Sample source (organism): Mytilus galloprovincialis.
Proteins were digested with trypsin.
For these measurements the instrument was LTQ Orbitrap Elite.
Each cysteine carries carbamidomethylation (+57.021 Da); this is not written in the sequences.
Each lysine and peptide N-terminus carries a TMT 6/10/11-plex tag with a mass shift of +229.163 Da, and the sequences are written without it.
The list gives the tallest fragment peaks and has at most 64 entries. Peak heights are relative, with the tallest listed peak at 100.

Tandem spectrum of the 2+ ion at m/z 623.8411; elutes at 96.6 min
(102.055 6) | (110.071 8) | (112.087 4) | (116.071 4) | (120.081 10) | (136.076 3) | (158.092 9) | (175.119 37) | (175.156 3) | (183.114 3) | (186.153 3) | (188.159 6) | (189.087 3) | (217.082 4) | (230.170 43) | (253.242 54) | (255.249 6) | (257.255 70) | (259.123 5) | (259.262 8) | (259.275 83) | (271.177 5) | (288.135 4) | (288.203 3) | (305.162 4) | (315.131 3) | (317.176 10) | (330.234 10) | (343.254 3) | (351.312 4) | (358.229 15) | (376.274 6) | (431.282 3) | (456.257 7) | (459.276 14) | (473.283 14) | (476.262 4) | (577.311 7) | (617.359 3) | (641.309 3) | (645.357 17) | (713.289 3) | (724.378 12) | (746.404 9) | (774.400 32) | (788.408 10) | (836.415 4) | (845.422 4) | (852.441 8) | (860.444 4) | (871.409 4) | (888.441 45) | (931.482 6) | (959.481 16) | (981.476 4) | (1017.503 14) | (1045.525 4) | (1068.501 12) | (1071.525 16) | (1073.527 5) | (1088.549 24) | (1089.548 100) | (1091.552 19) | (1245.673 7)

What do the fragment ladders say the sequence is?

For precursor m/z 623.8411 and charge 2+: neutral mass 1245.668 Da.

From a start of water plus a proton (19.018), the y ions read from the C-terminal end:
y1 175.119: +156.101 = R
y2 288.203: +113.084 = L/I
y4 473.283: +185.080 = tentatively A + N, or G + Q, order unknown
y6 788.408: +315.125 = tentatively E + W, order unknown
Taking the last y ion from MH+ leaves 458.27 = tentatively Q + T, after taking off the terminal +229.16, order unknown

b series, N-terminal residue first, counted from a proton (1.007):
b1 358.229: +357.222 = Q with the terminal +229.16
b2 459.276: +101.047 = T
b3 645.357: +186.081 = W
b4 774.400: +129.043 = E
b5 888.441: +114.041 = N
b6 959.481: +71.040 = A
MH+ - H2O - last b ion: 269.18 = tentatively L/I + R, order unknown

The match is QTWENALR (calculated mass 1245.667 Da). The masses do not tell L from I, so that choice is not read from the ladders.

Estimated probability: 0.99
Interpreted peaks:
102.055: immonium E
112.087: immonium R-17
158.092: y1-17
175.119: y1
230.170: tag ion
271.177: y2-17
288.203: y2
315.131: int. ENA
330.234: a1
358.229: b1
431.282: a2
456.257: y4-17
459.276: b2
473.283: y4
617.359: a3
645.357: b3
746.404: a4
774.400: b4
788.408: y6
860.444: a5
871.409: b5-17
888.441: b5
931.482: a6
959.481: b6